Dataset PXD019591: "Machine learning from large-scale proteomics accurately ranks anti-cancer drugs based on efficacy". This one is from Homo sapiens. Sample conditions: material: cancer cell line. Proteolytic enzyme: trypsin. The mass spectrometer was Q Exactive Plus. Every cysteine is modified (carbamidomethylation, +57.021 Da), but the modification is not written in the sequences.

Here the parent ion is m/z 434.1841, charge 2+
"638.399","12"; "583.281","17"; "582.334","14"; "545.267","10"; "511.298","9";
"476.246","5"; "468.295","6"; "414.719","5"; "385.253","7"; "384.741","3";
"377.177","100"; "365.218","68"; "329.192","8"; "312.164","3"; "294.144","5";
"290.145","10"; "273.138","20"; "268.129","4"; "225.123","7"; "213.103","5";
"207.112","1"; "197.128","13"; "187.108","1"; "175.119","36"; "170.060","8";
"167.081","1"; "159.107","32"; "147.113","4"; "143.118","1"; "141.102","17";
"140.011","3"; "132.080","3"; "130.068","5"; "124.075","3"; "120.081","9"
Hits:
#1 [Gln->pyro-Glu]-QLS[Phospho]VSDR (very strong, 99%)
PTMs: cyclisation to pyroglutamate on the N-terminus and phosphorylation on S3
Error: +0.2 ppm
Backbone bonds with an ion: 5 of 6
Residues whose order the peaks leave open: Q1-L2
Peak annotations: 175.119 [y1], 290.145 [y2], 377.177 [y3], 476.246 [y4], 225.123 [b2], 545.267 [y5-H3PO4], 273.138 [y5-H3PO4^2], 207.112 [b2-H2O], 294.144 [b3-H3PO4], 197.128 [a2], 187.108 [int VS]